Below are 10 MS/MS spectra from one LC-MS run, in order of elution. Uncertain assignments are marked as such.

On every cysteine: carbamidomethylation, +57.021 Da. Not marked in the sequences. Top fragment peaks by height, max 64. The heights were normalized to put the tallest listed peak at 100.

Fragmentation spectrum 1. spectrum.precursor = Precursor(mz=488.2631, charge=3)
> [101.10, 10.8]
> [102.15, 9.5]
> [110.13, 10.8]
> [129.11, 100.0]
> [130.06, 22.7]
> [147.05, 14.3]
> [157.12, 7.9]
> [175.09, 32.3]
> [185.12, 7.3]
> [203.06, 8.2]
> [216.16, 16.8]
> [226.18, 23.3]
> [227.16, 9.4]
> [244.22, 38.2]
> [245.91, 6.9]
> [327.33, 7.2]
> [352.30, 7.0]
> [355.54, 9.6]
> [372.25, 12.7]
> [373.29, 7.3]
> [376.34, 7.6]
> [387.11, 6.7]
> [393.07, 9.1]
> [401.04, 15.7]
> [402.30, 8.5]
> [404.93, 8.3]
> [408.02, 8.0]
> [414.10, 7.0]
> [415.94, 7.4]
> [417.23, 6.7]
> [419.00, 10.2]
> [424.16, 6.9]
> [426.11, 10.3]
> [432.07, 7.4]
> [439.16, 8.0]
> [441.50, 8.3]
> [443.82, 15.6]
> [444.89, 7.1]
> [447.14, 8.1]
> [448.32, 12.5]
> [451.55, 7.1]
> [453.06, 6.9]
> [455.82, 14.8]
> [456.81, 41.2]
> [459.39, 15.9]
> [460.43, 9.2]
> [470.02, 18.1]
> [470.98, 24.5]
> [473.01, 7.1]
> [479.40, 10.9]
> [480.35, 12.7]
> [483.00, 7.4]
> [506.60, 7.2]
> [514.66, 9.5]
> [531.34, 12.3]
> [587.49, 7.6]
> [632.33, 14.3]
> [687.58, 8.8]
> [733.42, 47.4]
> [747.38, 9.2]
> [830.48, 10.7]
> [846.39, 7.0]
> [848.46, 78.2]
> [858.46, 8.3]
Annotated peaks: y1-H2O+ (129.11) | y2+ (244.22) | a2+ (175.09) | y2-H2O+ (226.18) | y4+ or y8++ (459.39) | y1+ (147.05) | y3+ (372.25) | y6+ (687.58) | b2+ (203.06) | y10++ (587.49) | b2-H2O+ (185.12)
Top candidate: DSSKKTEEVSKPK
Posterior probability: 99%
Mods: none
Share of listed intensity explained: 29%
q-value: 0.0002

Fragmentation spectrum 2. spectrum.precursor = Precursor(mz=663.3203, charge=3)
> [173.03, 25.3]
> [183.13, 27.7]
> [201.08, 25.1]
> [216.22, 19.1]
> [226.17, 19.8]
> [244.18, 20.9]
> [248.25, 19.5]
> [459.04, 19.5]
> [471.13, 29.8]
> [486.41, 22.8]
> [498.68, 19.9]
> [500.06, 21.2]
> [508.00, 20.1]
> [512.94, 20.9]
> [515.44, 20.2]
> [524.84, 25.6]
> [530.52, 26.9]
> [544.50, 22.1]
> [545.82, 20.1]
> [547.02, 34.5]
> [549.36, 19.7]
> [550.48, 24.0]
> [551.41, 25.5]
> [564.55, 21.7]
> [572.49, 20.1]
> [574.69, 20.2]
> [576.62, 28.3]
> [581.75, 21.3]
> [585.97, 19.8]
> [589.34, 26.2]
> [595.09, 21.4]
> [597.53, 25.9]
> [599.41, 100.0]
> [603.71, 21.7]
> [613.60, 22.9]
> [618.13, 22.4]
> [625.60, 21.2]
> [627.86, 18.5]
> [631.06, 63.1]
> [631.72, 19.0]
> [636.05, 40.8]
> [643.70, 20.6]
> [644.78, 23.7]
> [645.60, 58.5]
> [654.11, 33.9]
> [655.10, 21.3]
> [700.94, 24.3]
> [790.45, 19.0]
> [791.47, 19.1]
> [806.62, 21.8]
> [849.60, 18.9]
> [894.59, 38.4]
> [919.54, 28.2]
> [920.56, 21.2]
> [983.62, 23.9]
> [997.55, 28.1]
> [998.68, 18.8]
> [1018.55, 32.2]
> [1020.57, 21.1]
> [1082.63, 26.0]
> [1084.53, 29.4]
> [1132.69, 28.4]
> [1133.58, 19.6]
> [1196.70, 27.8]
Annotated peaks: y18++ (894.59) | y10+ (1084.53) | y9+ (997.55) | b2-H2O+ (183.13) | b2+ (201.08) | y13++ (700.94) | b17++ or y16-H2O++ (806.62) | a3+ (244.18) | y2+ (248.25) | y9+ M+1 (998.68)
Top candidate: VTASSAATSKSPSM[Oxidation]STTETK
Posterior probability: 90%
Mods: oxidation on M14
Share of listed intensity explained: 15%
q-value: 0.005

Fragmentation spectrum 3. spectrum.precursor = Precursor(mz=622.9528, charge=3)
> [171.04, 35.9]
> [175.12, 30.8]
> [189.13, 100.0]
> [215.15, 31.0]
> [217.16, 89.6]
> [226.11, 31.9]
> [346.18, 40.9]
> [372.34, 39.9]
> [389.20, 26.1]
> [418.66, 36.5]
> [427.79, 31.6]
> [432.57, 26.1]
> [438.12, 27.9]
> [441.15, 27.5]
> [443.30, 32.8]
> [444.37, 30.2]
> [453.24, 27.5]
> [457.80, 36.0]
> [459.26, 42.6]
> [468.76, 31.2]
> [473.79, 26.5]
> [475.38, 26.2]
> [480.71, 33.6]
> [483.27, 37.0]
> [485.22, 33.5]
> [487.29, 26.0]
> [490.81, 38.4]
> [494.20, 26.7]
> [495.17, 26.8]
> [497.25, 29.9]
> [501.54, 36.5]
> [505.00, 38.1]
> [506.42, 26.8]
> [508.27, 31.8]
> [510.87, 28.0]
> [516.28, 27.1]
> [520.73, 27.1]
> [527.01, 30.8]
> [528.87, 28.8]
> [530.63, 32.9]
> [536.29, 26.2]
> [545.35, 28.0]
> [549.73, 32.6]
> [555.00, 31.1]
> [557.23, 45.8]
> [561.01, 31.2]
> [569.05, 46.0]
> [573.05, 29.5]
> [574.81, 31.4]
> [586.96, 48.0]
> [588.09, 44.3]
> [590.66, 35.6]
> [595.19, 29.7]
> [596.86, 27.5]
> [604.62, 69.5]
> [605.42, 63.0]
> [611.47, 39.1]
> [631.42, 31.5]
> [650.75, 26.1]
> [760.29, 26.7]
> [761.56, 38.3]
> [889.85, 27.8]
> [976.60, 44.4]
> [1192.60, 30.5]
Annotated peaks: a2+ (189.13) | b2+ (217.16) | y9+ (976.60) | b4+ (459.26) | b3+ (346.18) | y3+ (372.34) | y14++ (761.56) | y4+ (443.30) | y14+++ (508.27) | y6+ (631.42) | y11+ (1192.60) | y11++ (596.86)
Top candidate: SEEISESESEETSAPKK
Posterior probability: 99%
Mods: none
Share of listed intensity explained: 24%
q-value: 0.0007

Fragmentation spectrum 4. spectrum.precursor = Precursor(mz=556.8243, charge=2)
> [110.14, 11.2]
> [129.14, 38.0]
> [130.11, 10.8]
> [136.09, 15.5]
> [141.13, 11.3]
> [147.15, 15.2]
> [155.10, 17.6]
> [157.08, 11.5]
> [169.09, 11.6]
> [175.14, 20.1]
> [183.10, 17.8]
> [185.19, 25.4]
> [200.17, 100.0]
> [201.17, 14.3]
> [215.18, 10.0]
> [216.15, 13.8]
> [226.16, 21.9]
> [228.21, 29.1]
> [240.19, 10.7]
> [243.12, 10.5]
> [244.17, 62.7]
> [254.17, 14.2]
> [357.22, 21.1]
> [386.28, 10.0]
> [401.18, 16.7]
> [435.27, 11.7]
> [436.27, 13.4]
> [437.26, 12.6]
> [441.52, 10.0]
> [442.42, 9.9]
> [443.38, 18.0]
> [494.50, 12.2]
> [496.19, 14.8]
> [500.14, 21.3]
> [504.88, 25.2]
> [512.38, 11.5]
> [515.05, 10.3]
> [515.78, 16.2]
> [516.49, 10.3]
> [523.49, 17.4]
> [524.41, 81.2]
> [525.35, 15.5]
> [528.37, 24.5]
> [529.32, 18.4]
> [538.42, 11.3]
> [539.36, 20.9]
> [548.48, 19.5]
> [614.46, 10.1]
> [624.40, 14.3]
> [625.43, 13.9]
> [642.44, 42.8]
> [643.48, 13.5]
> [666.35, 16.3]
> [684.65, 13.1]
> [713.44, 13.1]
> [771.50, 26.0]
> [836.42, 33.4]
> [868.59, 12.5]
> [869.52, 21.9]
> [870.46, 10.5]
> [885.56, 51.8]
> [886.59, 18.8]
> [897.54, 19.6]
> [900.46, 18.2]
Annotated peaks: a2+ (200.17) | y2+ (244.17) | y8+ (885.56) | y1-H2O+ (129.14) | b2+ (228.21) | y7+ (771.50) | y2-H2O+ (226.16) | b8+ (869.52) | y3+ (357.22) | y8+ M+1 (886.59) | y8++ (443.38) | a4+ (401.18) | y1+ (147.15) | b8+ M+1 (870.46) | y7++ (386.28)
Top candidate: NLNSAQKLPK
Posterior probability: 99%
Mods: none
Share of listed intensity explained: 36%
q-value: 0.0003

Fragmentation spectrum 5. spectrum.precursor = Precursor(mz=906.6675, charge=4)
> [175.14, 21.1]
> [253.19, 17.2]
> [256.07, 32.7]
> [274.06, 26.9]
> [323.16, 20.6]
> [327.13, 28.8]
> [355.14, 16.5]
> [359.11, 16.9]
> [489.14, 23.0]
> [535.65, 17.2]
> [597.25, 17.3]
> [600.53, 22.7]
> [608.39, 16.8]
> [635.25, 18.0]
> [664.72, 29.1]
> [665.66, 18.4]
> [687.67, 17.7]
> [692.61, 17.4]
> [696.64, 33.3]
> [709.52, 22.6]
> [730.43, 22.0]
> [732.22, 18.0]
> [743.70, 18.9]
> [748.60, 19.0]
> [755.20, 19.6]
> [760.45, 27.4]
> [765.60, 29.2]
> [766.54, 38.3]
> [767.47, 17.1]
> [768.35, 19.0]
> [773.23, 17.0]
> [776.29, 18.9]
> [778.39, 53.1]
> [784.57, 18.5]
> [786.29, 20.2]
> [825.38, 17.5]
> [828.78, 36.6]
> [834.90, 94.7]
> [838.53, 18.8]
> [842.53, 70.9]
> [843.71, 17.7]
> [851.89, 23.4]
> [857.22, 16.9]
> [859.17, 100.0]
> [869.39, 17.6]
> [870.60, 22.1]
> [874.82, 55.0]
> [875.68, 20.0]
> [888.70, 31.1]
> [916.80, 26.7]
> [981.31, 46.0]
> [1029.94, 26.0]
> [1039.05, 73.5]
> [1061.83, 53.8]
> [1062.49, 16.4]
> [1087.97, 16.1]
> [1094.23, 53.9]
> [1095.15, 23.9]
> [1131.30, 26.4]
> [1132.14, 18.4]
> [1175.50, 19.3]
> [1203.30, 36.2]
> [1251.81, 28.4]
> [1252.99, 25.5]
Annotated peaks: y15++ (859.17) | y23+++ (834.90) | y30+++ (1061.83) | y17++ (981.31) | y22++ (1203.30) | b3-H2O+ or y2-H2O+ (256.07) | b4-H2O+ (327.13) | y23++ (1251.81) | b3+ or y2+ (274.06) | y20++ (1131.30) | y11++ (600.53) | y7+ (730.43) | y1+ (175.14)
Top candidate: DGTAPPPQSPSSPGSGQDEDWSDEESPRKVATGVR
Posterior probability: 98%
Mods: none
Share of listed intensity explained: 30%
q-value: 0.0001

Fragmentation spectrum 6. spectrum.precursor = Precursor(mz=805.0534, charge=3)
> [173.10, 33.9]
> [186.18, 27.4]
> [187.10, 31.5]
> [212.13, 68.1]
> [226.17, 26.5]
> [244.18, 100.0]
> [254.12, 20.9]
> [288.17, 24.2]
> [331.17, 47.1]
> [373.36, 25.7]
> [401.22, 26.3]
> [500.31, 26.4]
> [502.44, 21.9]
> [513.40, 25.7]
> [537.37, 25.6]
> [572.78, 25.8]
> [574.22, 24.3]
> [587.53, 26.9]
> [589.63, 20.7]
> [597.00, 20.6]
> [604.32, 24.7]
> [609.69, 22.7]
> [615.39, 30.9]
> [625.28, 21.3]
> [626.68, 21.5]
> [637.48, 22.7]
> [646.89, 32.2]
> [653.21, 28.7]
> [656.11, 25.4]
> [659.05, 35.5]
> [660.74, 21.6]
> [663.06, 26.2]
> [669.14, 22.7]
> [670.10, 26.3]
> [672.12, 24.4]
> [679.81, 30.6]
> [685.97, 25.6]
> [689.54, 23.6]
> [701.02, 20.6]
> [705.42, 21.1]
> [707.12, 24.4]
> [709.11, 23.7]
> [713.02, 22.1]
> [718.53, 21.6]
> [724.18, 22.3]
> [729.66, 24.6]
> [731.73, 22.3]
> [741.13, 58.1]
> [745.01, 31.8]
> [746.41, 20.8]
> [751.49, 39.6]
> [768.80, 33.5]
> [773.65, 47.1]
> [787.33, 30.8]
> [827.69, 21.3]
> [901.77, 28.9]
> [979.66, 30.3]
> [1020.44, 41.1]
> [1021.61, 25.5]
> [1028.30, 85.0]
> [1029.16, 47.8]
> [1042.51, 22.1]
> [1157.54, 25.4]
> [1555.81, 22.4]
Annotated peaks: y2+ (244.18) | y19++ (1028.30) | b3-H2O+ (212.13) | b14++ (741.13) | y3+ (331.17) | y10+ (1020.44) | b2+ (173.10) | y18++ (979.66) | y16++ (901.77) | y2-H2O+ (226.17) | y5-NH3+ (500.31) | b6+ or y14-H2O+++ (513.40) | y19+++ (685.97) | y10+ M+1 (1021.61) | y11+ (1157.54) | y14+ (1555.81) | b21+++ (724.18) | b14-H2O++ (731.73)
Top candidate: ATGEPGVFVCTHHSSEVTSVSPK
Posterior probability: 99%
Mods: only the fixed ones
Share of listed intensity explained: 37%
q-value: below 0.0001

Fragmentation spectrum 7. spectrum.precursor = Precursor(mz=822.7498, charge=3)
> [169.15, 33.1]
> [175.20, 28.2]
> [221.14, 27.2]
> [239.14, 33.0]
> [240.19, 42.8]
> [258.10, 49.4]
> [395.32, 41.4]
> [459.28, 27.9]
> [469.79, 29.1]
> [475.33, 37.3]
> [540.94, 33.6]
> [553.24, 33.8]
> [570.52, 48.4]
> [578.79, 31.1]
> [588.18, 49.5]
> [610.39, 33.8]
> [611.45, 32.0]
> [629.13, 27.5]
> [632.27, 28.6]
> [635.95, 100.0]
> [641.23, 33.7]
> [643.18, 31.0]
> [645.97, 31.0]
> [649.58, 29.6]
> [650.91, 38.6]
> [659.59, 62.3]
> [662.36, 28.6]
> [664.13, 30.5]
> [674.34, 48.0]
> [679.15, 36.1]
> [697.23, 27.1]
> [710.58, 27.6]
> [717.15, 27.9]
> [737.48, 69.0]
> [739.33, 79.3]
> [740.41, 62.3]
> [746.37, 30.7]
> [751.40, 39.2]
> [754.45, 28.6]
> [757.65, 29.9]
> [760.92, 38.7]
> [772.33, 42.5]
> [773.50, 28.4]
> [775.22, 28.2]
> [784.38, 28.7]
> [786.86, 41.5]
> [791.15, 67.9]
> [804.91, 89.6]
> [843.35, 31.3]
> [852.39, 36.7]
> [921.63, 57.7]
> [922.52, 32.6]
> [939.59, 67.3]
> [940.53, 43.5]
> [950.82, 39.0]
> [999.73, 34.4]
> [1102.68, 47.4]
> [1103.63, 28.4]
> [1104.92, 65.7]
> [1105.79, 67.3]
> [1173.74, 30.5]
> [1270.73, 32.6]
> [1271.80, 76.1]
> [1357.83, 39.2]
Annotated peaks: y12++ (635.95) | y22++ (1104.92) | y6+ (659.59) | y5+ (588.18) | b2+ (258.10) | y10+ (1102.68) | y7+ (772.33) | y13+ (1357.83) | y4+ (475.33) | y12+ (1270.73) | y11+ (1173.74) | y7-H2O+ (754.45) | y10+ M+1 (1103.63)
Top candidate: EQPPAEGASEISPASQDLAIKEAK
Posterior probability: 90%
Mods: none
Share of listed intensity explained: 23%
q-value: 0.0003

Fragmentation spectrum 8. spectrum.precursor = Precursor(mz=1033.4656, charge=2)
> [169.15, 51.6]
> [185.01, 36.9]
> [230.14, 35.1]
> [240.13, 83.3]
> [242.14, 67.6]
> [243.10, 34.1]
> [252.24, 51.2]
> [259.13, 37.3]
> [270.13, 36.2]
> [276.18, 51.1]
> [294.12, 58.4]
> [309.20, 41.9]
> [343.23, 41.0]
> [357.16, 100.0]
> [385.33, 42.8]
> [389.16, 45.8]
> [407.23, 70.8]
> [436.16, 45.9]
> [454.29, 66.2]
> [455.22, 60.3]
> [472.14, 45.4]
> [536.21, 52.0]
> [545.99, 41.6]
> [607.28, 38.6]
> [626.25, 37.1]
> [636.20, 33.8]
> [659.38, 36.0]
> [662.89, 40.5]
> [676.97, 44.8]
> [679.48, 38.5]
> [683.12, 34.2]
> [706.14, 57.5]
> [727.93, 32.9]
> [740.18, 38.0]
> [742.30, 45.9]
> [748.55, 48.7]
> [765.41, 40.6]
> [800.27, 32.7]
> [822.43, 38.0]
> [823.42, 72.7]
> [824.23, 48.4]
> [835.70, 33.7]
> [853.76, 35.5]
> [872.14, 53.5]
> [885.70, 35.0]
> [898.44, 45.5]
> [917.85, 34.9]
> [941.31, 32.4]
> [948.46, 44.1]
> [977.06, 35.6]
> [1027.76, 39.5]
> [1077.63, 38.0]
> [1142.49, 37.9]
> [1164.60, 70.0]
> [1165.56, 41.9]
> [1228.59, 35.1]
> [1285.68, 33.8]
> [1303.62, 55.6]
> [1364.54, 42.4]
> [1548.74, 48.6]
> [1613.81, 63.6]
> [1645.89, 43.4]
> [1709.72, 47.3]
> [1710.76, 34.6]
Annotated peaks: b4+ (357.16) | y3+ (407.23) | b5+ (454.29) | y2+ (294.12) | y4+ (536.21) | y15+ (1709.72) | b5-H2O+ (436.16) | b2-H2O+ (185.01) | y10+ (1228.59) | y15+ M+1 (1710.76) | y7+ (941.31)
Top candidate: DSGPPPSTVSEAEFEEIM[Oxidation]K
Posterior probability: 90%
Mods: oxidation on M18
Share of listed intensity explained: 20%
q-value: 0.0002

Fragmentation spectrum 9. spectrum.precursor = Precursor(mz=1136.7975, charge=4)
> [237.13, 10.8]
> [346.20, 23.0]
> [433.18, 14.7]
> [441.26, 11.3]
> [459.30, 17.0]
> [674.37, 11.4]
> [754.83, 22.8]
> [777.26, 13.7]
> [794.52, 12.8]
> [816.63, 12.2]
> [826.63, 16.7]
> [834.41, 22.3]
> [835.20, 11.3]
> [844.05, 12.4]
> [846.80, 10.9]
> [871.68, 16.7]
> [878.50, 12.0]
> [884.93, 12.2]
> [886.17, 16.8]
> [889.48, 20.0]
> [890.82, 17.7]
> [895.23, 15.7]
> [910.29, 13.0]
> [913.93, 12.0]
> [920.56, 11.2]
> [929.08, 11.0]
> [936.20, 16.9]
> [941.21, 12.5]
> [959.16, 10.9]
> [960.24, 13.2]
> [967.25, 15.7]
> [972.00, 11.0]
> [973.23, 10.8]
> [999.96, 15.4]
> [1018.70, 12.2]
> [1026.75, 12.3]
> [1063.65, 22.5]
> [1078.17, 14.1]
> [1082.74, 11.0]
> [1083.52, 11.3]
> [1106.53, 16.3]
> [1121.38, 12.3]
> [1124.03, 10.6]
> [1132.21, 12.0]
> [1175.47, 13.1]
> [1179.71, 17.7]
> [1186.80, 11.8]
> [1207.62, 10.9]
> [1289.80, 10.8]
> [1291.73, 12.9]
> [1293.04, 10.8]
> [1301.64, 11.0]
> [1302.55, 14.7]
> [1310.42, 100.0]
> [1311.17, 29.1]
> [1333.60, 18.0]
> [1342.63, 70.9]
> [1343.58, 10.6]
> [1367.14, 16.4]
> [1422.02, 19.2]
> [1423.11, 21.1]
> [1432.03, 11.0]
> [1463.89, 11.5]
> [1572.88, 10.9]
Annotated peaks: y23++ (1342.63) | b3+ (346.20) | b4+ (459.30) | b10+ (1106.53) | y23+++ (895.23) | y21+++ (844.05) | b6+ (674.37) | b4-H2O+ (441.26) | b11+ (1207.62)
Top candidate: TPFITNPGYDTENGIQLPGTTHQQPSVGQQM[Oxidation]IFEEHGFRR
Posterior probability: 60%

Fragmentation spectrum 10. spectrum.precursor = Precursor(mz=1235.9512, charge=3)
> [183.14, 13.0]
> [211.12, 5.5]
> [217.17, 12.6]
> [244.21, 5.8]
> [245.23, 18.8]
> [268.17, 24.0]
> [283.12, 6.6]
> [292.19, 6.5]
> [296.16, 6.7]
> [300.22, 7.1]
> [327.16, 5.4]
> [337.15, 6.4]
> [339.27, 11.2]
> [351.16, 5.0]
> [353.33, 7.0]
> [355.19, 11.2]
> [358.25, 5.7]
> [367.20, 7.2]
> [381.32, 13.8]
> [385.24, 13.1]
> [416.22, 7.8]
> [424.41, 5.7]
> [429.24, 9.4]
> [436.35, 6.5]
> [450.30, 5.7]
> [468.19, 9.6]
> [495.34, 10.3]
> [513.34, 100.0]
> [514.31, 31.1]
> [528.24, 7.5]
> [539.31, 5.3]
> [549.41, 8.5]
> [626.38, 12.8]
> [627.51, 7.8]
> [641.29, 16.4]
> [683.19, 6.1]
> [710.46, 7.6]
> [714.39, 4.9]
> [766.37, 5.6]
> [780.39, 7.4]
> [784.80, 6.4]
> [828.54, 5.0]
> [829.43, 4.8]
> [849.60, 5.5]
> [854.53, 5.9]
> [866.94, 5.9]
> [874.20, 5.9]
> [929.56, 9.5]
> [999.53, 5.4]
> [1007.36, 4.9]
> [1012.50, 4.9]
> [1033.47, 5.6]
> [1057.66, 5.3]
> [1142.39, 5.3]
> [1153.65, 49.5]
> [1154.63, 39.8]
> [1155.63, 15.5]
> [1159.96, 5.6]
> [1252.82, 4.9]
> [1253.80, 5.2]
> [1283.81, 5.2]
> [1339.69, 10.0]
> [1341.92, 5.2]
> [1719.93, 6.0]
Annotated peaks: y5+ (513.34) | y11+ (1153.65) | y11+ M+1 (1154.63) | y5+ M+1 (514.31) | y6+ (626.38) | b3-NH3+ (355.19) | y5-H2O+ (495.34) | y13+ (1339.69) | y4+ (416.22) | y17+ (1719.93) | y8+ (854.53) | b18-H2O++ (1033.47) | b6++ (351.16) | b14++ (828.54) | y12+ (1252.82)
Top candidate: EKNEAENLEENEEPFIAPLGLSVPSDVELPPTAK
Posterior probability: 90%
Mods: none
Share of listed intensity explained: 44%
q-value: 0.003

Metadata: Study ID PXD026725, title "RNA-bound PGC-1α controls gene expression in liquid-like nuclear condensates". The biological source of the sample is Mus musculus. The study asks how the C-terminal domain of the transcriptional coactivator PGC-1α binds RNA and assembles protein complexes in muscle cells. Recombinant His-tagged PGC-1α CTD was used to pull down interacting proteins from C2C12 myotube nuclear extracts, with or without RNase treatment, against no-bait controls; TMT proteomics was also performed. Enzyme: trypsin. Low-resolution MS/MS; allow 0.5 m/z on fragment masses.